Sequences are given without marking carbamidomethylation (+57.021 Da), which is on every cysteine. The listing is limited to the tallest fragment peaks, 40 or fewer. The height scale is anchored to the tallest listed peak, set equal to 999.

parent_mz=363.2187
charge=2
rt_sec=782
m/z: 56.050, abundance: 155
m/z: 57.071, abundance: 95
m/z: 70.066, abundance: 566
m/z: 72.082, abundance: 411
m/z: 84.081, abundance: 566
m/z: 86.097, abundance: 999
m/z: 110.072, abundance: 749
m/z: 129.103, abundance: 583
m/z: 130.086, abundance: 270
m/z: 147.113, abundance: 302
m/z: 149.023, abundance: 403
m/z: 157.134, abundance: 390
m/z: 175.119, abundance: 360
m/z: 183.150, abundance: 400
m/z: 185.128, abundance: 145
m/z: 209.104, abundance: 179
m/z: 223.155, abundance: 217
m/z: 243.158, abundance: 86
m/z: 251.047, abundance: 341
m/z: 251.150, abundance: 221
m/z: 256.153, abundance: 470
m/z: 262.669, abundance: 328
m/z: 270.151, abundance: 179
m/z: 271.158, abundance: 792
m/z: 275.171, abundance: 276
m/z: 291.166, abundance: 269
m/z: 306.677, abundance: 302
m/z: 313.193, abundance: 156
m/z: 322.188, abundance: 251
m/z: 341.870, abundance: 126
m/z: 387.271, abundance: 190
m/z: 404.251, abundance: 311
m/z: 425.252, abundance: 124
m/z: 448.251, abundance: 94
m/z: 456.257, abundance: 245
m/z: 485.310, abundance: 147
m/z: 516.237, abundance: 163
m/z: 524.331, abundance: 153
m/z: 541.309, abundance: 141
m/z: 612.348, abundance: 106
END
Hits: {"LAATPPR": "75%"}
Measured neutral mass: 724.423 Da
Labelled peaks: 86.097: imm L/I | 271.158: y5^2 | 70.066: imm P | 157.134: a2 | 175.119: y1 | 306.677: y6^2 | 185.128: b2 | 541.309: y5 | 612.348: y6

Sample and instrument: Sampled organism(s): Frankia alni ACN14a. The sample: strain: ACN14a. The peptides come from proteins digested with trypsin. Which instrument? Q Exactive.